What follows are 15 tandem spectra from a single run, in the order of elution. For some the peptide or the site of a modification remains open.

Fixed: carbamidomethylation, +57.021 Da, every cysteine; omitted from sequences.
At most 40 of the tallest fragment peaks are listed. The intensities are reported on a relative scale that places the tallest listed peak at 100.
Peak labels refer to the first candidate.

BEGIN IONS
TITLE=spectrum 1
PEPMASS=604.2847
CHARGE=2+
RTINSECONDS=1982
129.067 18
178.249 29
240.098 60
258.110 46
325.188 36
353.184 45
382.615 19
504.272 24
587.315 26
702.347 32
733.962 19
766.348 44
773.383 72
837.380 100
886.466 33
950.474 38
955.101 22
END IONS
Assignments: 504.27 = y_5; 766.35 = y_7 +DM(+15.99); 837.38 = y_8 +A; 950.47 = y_9 +I; 258.11 = b_2 +EQ; 587.32 = y_6-CH4SO; 702.35 = y_7-CH4SO; 773.38 = y_8-CH4SO; 886.47 = y_9-CH4SO; 240.10 = b_2-H2O; 353.18 = b_3-H2O
Suggested sequence: EQIADM(+15.99)ANTAK [90%]
PTMs: oxidation on M6 | Explained intensity: 78% | Bonds covered: 4 of 10 | Taxon: Caenorhabditis elegans | Residues whose order the peaks leave open: E1-Q2, D5-M6, A7-K11

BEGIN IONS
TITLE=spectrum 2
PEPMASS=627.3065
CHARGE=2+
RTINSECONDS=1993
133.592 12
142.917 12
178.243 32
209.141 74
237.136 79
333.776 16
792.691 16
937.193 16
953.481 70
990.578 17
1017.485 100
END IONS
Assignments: 1017.49 = y_8; 237.14 = b_2 +HV; 953.48 = y_8-CH4SO; 209.14 = a_2
Suggested sequence: HVPLDQM(+15.99)QNR [60%]

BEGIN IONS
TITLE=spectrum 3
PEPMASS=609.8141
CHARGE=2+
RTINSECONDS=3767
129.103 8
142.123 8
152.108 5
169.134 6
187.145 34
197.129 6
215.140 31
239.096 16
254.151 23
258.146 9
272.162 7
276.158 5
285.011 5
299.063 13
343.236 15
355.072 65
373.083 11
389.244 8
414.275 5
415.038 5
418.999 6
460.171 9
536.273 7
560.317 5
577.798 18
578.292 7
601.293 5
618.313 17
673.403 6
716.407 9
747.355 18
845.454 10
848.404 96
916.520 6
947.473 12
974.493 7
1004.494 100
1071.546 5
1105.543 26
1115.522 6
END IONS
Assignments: 276.16 = y_2 +EK; 389.24 = y_3 +I; 618.31 = y_5 +ND; 747.36 = y_6 +E; 848.40 = y_7 +T; 947.47 = y_8 +V; 1004.49 = y_9 +G; 1105.54 = y_10 +T; 215.14 = b_2 +LT; 272.16 = b_3 +G; 129.10 = y_1-H2O; 258.15 = y_2-H2O; 197.13 = b_2-H2O; 254.15 = b_3-H2O; 187.15 = a_2; 460.17 = int. TEND
Suggested sequence: LTGVTENDIEK [99%]
PTMs: none | Explained intensity: 62% | Bonds covered: 8 of 10 | Taxon: Caenorhabditis elegans | Residues whose order the peaks leave open: N7-D8, E10-K11

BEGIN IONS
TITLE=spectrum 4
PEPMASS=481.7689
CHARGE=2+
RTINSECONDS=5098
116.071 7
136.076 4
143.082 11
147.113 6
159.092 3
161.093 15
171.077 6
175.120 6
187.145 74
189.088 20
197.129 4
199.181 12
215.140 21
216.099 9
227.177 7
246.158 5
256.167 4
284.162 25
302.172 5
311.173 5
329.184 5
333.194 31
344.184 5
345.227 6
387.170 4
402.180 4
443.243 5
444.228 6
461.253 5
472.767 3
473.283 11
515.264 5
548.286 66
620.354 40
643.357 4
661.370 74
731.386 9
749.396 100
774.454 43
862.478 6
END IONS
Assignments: 147.11 = y_1 +K; 333.19 = y_2 +W; 461.25 = y_3 +Q; 548.29 = y_4 +S; 661.37 = y_5 +I; 774.45 = y_6 +I; 189.09 = b_2 +ST; 302.17 = b_3 +I; 443.24 = y_3-H2O; 444.23 = y_3-NH3; 643.36 = y_5-H2O; 171.08 = b_2-H2O; 284.16 = b_3-H2O; 161.09 = a_2; 472.77 = prec-H2O 2+; 187.15 = int. TI-CO; 197.13 = int. TI-H2O; 199.18 = int. II-CO; 215.14 = int. TI; 216.10 = int. SQ; 227.18 = int. II; 311.17 = int. ISQ-H2O; 329.18 = int. ISQ; 402.18 = int. SQW; 515.26 = int. ISQW; 159.09 = W immonium
Suggested sequence: STIISQWK [99%]
PTMs: none | Explained intensity: 68% | Bonds covered: 6 of 7 | Residues whose order the peaks leave open: S1-T2

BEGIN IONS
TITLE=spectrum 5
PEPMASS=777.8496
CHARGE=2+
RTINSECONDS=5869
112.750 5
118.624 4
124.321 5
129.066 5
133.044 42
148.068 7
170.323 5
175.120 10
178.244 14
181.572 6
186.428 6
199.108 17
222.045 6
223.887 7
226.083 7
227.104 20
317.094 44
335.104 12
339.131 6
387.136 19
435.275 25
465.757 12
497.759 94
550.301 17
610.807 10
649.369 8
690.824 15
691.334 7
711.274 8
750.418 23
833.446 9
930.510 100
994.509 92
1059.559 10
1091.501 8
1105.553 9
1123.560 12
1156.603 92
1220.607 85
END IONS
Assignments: 175.12 = y_1 +R; 435.28 = y_3 +FI; 550.30 = y_4 +D; 649.37 = y_5 +V; 750.42 = y_6 +T; 994.51 = y_8 +PM(+15.99); 497.76 = y_8 2+; 1123.56 = y_9 +E; 1220.61 = y_10 +P; 610.81 = y_10 2+; 690.82 = y_11 2+ +C; 335.10 = b_3 +SSC; 930.51 = y_8-CH4SO; 465.76 = y_8-CH4SO 2+; 1059.56 = y_9-CH4SO; 1156.60 = y_10-CH4SO; 317.09 = b_3-H2O; 199.11 = int. PE-CO; 227.10 = int. PE; 387.14 = int. CPE; 133.04 = C(cam) immonium
Suggested sequence: SSCPEPM(+15.99)TVDFIR [99%]
PTMs: oxidation on M7 | Explained intensity: 86% | Bonds covered: 9 of 12 | Taxon: Caenorhabditis elegans | Residues whose order the peaks leave open: P6-M7, F11-I12

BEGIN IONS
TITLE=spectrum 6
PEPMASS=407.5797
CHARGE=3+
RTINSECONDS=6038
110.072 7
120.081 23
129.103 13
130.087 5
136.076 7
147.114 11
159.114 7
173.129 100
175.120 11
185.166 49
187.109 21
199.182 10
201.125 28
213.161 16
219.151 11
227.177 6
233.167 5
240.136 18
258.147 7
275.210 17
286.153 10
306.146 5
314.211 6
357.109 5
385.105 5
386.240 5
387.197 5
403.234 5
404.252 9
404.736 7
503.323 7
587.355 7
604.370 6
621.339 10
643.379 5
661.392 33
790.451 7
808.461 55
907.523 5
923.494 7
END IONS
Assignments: 147.11 = y_1 +K; 275.21 = y_2 +K; 404.25 = y_3 +E; 503.32 = y_4 +V; 604.37 = y_5 +T; 661.39 = y_6 +G; 808.46 = y_7 +F; 404.74 = y_7 2+; 907.52 = y_8 +V; 201.13 = b_2 +SL; 314.21 = b_3 +L; 129.10 = y_1-H2O; 130.09 = y_1-NH3; 386.24 = y_3-H2O; 643.38 = y_6-H2O; 790.45 = y_7-H2O; 173.13 = a_2; 185.17 = int. LV-CO; 199.18 = int. LL-CO; 213.16 = int. LV; 227.18 = int. LL; 240.14 = int. EK-H2O; 258.15 = int. EK; 306.15 = int. FGT; 120.08 = F immonium
Suggested sequence: SLLVFGTVEKK [99%]
PTMs: none | Explained intensity: 79% | Bonds covered: 9 of 10 | Taxon: Caenorhabditis elegans | Residues whose order the peaks leave open: S1-L2

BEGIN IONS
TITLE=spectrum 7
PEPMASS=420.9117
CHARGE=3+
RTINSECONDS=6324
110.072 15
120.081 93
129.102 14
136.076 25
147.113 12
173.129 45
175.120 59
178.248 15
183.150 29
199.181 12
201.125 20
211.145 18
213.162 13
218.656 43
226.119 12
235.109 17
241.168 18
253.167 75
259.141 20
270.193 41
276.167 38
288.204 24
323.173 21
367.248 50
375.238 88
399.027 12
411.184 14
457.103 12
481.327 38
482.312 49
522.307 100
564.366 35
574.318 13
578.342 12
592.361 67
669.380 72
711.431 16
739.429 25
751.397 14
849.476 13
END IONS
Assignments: 175.12 = y_1 +R; 276.17 = y_2 +T; 375.24 = y_3 +V; 522.31 = y_4 +F; 669.38 = y_5 +F; 574.32 = y_9 2+; 270.19 = b_2 +LR; 367.25 = b_3 +P; 592.36 = b_5 +PQ; 739.43 = b_6 +F; 259.14 = y_2-NH3; 253.17 = b_2-NH3; 564.37 = a_5; 711.43 = a_6; 173.13 = int. VT-CO; 201.13 = int. VT; 226.12 = int. PQ; 323.17 = int. PPQ; 120.08 = F immonium
Suggested sequence: LRPPQFFVTR [99%]
PTMs: none | Explained intensity: 68% | Bonds covered: 8 of 9 | Taxon: Caenorhabditis elegans | Residues whose order the peaks leave open: P4-Q5

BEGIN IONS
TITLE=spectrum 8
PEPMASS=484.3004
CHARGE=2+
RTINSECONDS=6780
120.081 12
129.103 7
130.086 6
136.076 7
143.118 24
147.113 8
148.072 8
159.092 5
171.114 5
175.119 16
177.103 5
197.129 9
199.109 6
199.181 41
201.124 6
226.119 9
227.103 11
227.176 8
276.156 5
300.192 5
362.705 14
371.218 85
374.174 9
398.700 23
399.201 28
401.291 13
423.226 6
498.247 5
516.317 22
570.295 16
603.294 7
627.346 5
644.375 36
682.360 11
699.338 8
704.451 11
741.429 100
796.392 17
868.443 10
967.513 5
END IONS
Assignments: 175.12 = y_1 +R; 401.29 = y_3 +LL; 516.32 = y_4 +D; 644.38 = y_5 +Q; 741.43 = y_6 +P; 371.22 = y_6 2+; 227.18 = b_2 +LI; 627.35 = y_5-NH3; 362.71 = y_6-NH3 2+; 199.18 = a_2; 226.12 = int. PQ
Suggested sequence: LIPQDLLR [99%]
PTMs: none | Explained intensity: 55% | Bonds covered: 5 of 7 | Taxon: Caenorhabditis elegans | Residues whose order the peaks leave open: none
Likely interfering peptide: GLPEFFEK, 2+, precursor 483.75. Ions: 147.11 = y_1; 171.11 = b_2; 276.16 = y_2; 423.23 = y_3; 570.30 = y_4; 699.34 = y_5; 796.39 = y_6

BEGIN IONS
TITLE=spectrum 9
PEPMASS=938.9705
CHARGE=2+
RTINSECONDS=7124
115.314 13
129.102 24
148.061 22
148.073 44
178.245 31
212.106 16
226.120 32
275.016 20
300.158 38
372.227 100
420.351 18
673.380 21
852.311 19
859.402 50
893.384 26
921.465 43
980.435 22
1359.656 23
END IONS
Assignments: 372.23 = y_3 +PQK; 673.38 = y_6 +TSI; 300.16 = b_3 +LAD; 129.10 = y_1-H2O
Suggested sequence: LADYTYSNYLTSIPQK [60%]

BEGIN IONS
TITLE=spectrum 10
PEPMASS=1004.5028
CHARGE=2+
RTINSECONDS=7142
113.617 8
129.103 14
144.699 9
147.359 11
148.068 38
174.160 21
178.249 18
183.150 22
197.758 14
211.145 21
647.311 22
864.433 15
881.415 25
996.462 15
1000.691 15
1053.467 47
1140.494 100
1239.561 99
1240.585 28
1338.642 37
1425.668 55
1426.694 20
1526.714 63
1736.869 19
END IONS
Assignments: 647.31 = y_7; 881.42 = y_9 +YA; 1053.47 = y_11 +GD; 1140.49 = y_12 +S; 1239.56 = y_13 +V; 1338.64 = y_14 +V; 1425.67 = y_15 +S; 1526.71 = y_16 +T; 1736.87 = y_18 +PL; 183.15 = int. LP-CO; 211.15 = int. LP
Suggested sequence: SALPLTSVVSGDYAAGSGAER [90%]
PTMs: none | Explained intensity: 69% | Bonds covered: 9 of 20 | Taxon: Caenorhabditis elegans | Residues whose order the peaks leave open: S1-L3, P4-L5, G11-D12, Y13-A14, A15-R21

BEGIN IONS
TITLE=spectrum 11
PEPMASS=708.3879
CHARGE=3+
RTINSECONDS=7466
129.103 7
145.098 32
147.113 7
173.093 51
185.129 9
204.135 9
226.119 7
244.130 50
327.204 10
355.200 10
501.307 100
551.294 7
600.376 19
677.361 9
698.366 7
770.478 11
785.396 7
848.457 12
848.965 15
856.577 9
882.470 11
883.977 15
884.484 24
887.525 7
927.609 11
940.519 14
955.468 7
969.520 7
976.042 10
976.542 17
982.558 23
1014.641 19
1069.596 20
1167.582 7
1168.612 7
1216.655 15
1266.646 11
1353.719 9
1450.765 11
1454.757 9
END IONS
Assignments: 147.11 = y_1 +K; 501.31 = y_5; 600.38 = y_6 +V; 770.48 = y_8 +GI; 982.56 = y_10 +PD; 1069.60 = y_11 +S; 1216.66 = y_12 +F; 1353.72 = y_13 +H; 677.36 = y_13 2+; 1454.76 = y_14 +T; 848.46 = y_16 2+ +LQ; 883.98 = y_17 2+ +A; 940.52 = y_18 2+ +L; 976.04 = y_19 2+ +A; 173.09 = b_2 +TA; 244.13 = b_3 +A; 129.10 = y_1-H2O; 226.12 = b_3-H2O; 145.10 = a_2; 185.13 = int. AL; 327.20 = int. AALA; 355.20 = int. PGSL; 848.97 = y_16 2+ 13C; 884.48 = y_17 2+ 13C; 976.54 = y_19 2+ 13C
Suggested sequence: TAALALQTHFSPDGIVPGSLK [99%]
PTMs: none | Explained intensity: 79% | Bonds covered: 13 of 20 | Taxon: Caenorhabditis elegans | Residues whose order the peaks leave open: T1-A2, L6-Q7, P12-D13, G14-I15, P17-L20

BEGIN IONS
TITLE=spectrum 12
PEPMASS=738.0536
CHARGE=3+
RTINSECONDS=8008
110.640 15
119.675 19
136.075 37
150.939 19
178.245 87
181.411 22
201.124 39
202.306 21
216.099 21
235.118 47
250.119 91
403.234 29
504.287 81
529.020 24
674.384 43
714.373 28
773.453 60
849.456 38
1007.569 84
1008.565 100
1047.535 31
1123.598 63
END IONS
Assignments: 674.38 = y_6; 773.45 = y_7 +V; 1007.57 = y_9 +PH; 504.29 = y_9 2+; 1008.57 = y_9 13C
Suggested sequence: LGLTMSQM(+15.99)VIDPHVLDATVR [30%] / LGLTM(+15.99)SQMVIDPHVLDATVR [30%]
The doubt is over which residue is modified.

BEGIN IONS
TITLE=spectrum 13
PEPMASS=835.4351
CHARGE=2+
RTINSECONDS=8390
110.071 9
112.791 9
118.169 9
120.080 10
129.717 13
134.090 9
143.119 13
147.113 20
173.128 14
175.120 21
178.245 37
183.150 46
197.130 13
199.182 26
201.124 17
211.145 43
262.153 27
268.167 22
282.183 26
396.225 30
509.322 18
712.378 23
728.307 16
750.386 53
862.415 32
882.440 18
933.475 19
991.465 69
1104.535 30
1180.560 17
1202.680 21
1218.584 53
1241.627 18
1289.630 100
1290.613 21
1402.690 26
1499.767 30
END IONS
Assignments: 147.11 = y_1 +K; 862.42 = y_8; 991.47 = y_9 +E; 1104.54 = y_10 +L; 1218.58 = y_11 +N; 1289.63 = y_12 +A; 1402.69 = y_13 +L; 1499.77 = y_14 +P; 750.39 = y_14 2+; 268.17 = b_3 +AVP; 201.12 = y_2-NH3; 143.12 = a_2; 183.15 = int. PL-CO; 197.13 = int. VP; 211.15 = int. PL; 282.18 = int. PLA; 396.23 = int. PLAN
Suggested sequence: AVPLANLEDELESAAK [99%]
PTMs: none | Explained intensity: 64% | Bonds covered: 8 of 15 | Taxon: Caenorhabditis elegans | Residues whose order the peaks leave open: A1-V2, D9-A15

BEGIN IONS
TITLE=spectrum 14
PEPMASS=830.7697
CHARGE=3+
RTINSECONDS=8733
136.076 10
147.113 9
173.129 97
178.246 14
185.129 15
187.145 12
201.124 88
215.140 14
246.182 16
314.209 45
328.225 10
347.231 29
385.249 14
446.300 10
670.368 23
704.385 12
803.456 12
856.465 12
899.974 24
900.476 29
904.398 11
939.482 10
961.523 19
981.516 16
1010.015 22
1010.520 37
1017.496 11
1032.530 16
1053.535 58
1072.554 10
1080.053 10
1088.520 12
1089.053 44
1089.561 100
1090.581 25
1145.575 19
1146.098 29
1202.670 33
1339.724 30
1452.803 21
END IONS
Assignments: 147.11 = y_1 +K; 246.18 = y_2 +V; 347.23 = y_3 +T; 446.30 = y_4 +V; 704.39 = y_6 +EE; 803.46 = y_7 +V; 961.52 = y_9 +SA; 1202.67 = y_11 +IQ; 1339.72 = y_12 +H; 670.37 = y_12 2+; 1452.80 = y_13 +L; 856.47 = y_15 2+ +CV; 899.97 = y_16 2+ +S; 981.52 = y_17 2+ +Y; 1010.02 = y_18 2+ +G; 1053.54 = y_19 2+ +S; 1089.05 = y_20 2+ +A; 201.12 = b_2 +SI; 314.21 = b_3 +I; 385.25 = b_4 +A; 1072.55 = b_20 2+; 215.14 = y_4-NH3 2+; 1080.05 = y_20-H2O 2+; 173.13 = a_2; 185.13 = int. IA; 136.08 = Y immonium; 900.48 = y_16 2+ 13C; 1010.52 = y_18 2+ 13C; 1089.56 = y_20 2+ 13C
Suggested sequence: SIIASGYSCVLHIQSAVEEVTVK [99%]
PTMs: only the fixed ones | Explained intensity: 84% | Bonds covered: 17 of 22 | Taxon: Caenorhabditis elegans | Residues whose order the peaks leave open: S1-I2, C9-V10, I13-Q14, S15-A16

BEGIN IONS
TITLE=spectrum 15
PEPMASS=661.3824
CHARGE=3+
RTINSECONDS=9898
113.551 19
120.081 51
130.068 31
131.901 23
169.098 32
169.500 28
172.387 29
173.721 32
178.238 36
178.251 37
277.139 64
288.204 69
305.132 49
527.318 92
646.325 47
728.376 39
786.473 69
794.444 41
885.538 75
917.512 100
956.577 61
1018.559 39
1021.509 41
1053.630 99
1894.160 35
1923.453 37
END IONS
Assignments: 786.47 = y_7; 885.54 = y_8 +V; 956.58 = y_9 +A; 1053.63 = y_10 +P; 527.32 = y_10 2+; 646.33 = b_6; 120.08 = F immonium
Suggested sequence: ANEFLAVALPAVIDQGILK [90%]
PTMs: none | Explained intensity: 39% | Bonds covered: 5 of 18 | Taxon: Caenorhabditis elegans | Residues whose order the peaks leave open: A1-A6, V7-L9, I13-K19

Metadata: This one is from Caenorhabditis elegans. The proteins underwent trypsin digestion. Acquisition: HCD on Orbitrap Fusion Lumos.